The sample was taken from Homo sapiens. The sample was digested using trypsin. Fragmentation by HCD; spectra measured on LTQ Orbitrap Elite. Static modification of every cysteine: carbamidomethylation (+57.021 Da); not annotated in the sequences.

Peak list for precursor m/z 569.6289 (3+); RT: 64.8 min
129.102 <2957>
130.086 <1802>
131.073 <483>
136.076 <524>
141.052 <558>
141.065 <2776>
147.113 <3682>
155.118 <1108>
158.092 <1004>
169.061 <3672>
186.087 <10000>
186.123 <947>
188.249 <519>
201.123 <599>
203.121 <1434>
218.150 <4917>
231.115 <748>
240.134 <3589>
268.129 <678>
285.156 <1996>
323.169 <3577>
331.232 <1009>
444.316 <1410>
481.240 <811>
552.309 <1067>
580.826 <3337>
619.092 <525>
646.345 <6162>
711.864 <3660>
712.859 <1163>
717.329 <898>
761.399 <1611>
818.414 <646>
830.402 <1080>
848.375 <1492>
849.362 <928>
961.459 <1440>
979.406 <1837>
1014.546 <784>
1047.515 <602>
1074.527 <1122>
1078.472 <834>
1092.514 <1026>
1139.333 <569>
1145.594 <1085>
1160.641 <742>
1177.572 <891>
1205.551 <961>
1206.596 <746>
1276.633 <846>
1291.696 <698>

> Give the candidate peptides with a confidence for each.
ANVMMGPYRQDLLAK (confidence 0.99)

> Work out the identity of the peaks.
129.10 [y1-H2O] | 130.09 [y1-NH3] | 136.08 [immonium Y] | 147.11 [y1] | 158.09 [a2] | 169.06 [b2-NH3] | 186.09 [b2] | 201.12 [y2-NH3] | 203.12 [internal-VM-CO] | 218.15 [y2] | 231.12 [internal-VM] | 268.13 [b3-NH3] | 285.16 [b3] | 331.23 [y3] | 444.32 [y4] | 552.31 [y9++] | 580.83 [y10++] | 646.35 [y11++] | 711.86 [y12++] | 761.40 [y13++] | 818.41 [y14++] | 1160.64 [y10] | 1291.70 [y11]

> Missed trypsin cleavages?
Number missed: 1, directly after R9.

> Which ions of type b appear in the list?
b2 and b3.

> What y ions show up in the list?
y1, y2, y3, y4, y9, y10, y11, y12, y13 and y14.

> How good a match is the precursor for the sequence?
That is an error of +0.3 ppm, since the calculated m/z is 569.6287.